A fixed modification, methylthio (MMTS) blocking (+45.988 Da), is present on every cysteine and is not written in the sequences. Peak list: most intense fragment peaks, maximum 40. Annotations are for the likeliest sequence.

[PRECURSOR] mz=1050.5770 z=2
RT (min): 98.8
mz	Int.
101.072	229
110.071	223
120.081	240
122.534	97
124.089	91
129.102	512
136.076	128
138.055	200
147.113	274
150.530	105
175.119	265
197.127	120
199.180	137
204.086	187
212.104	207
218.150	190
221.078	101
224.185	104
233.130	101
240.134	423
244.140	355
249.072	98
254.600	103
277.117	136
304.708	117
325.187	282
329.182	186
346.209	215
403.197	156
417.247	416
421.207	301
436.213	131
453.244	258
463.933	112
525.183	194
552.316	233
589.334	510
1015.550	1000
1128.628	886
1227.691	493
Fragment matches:
mz,ion
101.072,Imm-Q
129.102,y1-H2O
136.076,Imm-Y
147.113,y1
212.104,int(PN)
218.150,y2
240.134,b2-H2O
325.187,int(PNL)
329.182,y3-NH3
346.209,y3
403.197,b3-H2O
417.247,y4
421.207,b3
453.244,int(PNLQ)
552.316,int(PNLQV)
589.334,y6
1015.550,y11
1128.628,y12
1227.691,y13
Assignment: EKYPNLQVIGGNVVTAAQAK
Conf.: good, 90%
Modifications: none | Molecular formula: C93H154N26O29 | Precursor mass error: +0.9 ppm | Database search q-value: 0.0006 | Source protein: Inosine-5'-monophosphate dehydrogenase (IMPDH2, A0A1D5PSI2) | Protein's organism: Gallus gallus

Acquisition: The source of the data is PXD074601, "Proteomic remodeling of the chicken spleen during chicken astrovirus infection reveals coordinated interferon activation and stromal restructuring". The analysed material came from Gallus gallus. The protease here was trypsin. The peptides were measured on Q Exactive.